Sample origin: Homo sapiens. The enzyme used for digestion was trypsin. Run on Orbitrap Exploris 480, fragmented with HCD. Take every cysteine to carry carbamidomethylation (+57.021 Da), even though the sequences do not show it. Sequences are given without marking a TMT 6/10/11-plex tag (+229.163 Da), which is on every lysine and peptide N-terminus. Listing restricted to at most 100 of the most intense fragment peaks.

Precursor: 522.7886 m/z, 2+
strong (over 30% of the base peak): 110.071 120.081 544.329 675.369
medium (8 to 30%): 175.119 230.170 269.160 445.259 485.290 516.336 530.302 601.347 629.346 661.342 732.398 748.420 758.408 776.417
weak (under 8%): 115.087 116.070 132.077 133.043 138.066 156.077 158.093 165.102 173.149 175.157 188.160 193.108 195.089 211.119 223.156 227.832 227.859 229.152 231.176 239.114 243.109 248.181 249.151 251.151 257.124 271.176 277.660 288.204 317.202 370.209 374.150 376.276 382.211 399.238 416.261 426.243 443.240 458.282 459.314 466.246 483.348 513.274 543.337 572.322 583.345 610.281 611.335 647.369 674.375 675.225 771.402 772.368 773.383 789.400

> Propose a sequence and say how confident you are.
SQVMTHL
Estimated confidence: 0.85

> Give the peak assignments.
mz,ion
110.071,H immonium
211.119,int. TH-CO
230.170,whole tag
231.176,whole tag iso1
239.114,int. TH
251.151,y2-H2O
269.160,y2
317.202,b1
370.209,y3
445.259,b2
516.336,a3
544.329,b3
675.369,b4
748.420,a5
758.408,b5-H2O
776.417,b5

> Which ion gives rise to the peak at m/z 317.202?
m/z 317.202 is labelled b1, which refers to the first residue (S), charge 1+.